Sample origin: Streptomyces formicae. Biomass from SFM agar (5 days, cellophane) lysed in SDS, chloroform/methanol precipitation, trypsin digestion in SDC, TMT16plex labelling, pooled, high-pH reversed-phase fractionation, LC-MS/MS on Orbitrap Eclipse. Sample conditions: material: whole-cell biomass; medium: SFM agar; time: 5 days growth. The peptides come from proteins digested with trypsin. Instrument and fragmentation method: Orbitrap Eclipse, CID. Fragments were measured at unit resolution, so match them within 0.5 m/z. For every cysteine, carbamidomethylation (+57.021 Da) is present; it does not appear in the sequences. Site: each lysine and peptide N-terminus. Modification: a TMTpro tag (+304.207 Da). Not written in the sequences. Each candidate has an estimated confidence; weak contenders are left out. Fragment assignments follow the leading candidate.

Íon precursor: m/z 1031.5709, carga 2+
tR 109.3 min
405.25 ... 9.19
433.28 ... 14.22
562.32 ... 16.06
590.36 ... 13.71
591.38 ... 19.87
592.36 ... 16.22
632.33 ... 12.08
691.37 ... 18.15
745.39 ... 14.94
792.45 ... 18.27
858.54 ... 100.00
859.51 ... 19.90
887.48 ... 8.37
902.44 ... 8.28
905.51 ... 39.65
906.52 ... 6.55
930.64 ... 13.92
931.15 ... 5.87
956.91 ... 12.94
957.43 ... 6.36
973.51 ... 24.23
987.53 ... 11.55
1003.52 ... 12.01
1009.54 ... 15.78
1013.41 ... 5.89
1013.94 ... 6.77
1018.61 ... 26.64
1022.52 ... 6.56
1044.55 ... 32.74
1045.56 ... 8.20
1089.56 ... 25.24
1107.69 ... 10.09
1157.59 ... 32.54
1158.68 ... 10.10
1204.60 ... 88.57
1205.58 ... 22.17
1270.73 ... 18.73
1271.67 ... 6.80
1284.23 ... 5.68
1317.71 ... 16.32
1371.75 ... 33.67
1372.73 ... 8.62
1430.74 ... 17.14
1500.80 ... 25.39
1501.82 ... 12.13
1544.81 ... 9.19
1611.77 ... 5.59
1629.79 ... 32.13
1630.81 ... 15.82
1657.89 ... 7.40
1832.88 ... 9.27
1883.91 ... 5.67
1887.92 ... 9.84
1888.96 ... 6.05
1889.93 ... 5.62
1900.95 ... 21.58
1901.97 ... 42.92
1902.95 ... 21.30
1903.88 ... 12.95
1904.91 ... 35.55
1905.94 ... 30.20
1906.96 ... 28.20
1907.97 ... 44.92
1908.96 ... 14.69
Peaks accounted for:
632.33: y5
745.39: y6
858.54: y7
973.51: y8
1044.55: y9
1157.59: y10
1270.73: y11
1371.75: y12
1500.80: y13
1629.79: y14
433.28: b1
562.32: b2
691.37: b3
792.45: b4
905.51: b5
1018.61: b6
1089.56: b7
1204.60: b8
1317.71: b9
1430.74: b10
1544.81: b11
1657.89: b12
1887.92: b14
1611.77: y14-H2O
887.48: b5-H2O
405.25: a1 or y3
1022.52: prec-H2O 2+
859.51: y7 M+1
906.52: b5 M+1
1045.56: y9 M+1
1158.68: y10 M+1
1205.58: b8 M+1
1271.67: y11 M+1
1372.73: y12 M+1
1501.82: y13 M+1
1630.81: y14 M+1
1888.96: b14 M+1
Peptide matches:
1. QEETLLADILNLTER, confident, 99%
Monoisotopic mass: 2061.1278 Da; Bond coverage: 13 of 14; Source protein: Regulatory protein (KY5_0675, A0A291Q2E2); Protein's organism: Streptomyces formicae; Neutral mass: 2061.127 Da